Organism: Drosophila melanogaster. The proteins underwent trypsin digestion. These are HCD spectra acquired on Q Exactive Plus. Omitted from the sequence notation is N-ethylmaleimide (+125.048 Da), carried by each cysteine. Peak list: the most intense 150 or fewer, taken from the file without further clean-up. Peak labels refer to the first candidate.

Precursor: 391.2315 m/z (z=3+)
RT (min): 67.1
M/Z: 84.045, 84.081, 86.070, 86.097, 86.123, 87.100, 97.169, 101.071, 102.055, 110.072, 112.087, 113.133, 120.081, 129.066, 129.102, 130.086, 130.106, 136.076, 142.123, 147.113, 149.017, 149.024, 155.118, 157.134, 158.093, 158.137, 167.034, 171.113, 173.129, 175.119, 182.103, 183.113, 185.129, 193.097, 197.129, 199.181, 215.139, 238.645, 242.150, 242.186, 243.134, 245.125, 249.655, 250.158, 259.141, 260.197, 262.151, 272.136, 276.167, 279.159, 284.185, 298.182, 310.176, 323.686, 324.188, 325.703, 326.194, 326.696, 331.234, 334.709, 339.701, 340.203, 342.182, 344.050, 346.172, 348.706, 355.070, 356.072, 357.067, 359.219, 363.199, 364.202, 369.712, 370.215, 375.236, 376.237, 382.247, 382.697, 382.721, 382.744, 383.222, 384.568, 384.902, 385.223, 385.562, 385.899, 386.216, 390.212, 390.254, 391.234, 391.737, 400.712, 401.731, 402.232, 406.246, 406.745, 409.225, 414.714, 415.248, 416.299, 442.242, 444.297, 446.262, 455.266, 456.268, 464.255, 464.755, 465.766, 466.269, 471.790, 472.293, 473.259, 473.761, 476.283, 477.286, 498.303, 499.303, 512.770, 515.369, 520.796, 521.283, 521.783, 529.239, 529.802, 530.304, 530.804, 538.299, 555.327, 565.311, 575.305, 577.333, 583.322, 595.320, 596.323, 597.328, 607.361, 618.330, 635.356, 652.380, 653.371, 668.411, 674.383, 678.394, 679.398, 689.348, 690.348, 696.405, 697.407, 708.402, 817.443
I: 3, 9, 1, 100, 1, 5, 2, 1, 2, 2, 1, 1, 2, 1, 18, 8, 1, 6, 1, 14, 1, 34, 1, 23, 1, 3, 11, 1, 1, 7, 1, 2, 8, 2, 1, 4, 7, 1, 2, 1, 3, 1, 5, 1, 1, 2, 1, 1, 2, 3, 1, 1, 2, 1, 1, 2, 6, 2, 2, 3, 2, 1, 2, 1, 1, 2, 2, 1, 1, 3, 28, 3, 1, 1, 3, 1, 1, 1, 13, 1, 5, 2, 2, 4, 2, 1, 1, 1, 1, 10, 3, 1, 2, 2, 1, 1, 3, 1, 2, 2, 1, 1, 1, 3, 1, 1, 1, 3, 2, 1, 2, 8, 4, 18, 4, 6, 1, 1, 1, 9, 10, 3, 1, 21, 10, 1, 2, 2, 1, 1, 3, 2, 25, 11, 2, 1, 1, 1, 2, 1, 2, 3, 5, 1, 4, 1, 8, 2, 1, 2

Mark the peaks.
175.119: y1+, 276.167: y2+, 363.199: y3+, 182.103: y3++, 476.283: y4+, 238.645: y4++, 577.333: y5+, 674.383: y6+, 473.259: y8++, 529.802: y9++, 498.303: b4+, 249.655: b4++, 298.182: b5++, 696.405: b6+, 348.706: b6++, 158.093: y1-NH3+, 259.141: y2-NH3+, 346.172: y3-NH3+, 464.255: y8-H2O++, 520.796: y9-H2O++, 678.394: b6-H2O+, 339.701: b6-H2O++, 199.181: a2+, 668.411: a6+, 391.234: prec+++, 197.129: internal-TL-H2O, 215.139: internal-TL, 272.136: internal-RD, 86.097: Imm-L/I, 112.087: Imm-R-NH3, 87.100: Imm-L/I isotope, 250.158: b4++ isotope, 340.203: b6-H2O++ isotope, 364.202: y3+ isotope, 464.755: y8-H2O++ isotope, 473.761: y8++ isotope, 477.286: y4+ isotope, 499.303: b4+ isotope, 530.304: y9++ isotope, 530.804: y9++ 2nd isotope, 679.398: b6-H2O+ isotope, 697.407: b6+ isotope

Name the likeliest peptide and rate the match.
1) ILRDPTLSTR, high, 99%
Likely interfering peptide: IEIKNEDALK (3+), giving 147.113: y1+, 243.134: b2+, 260.197: y2+, 331.234: y3+, 446.262: y4+, 575.305: y5+, 689.348: y6+, 817.443: y7+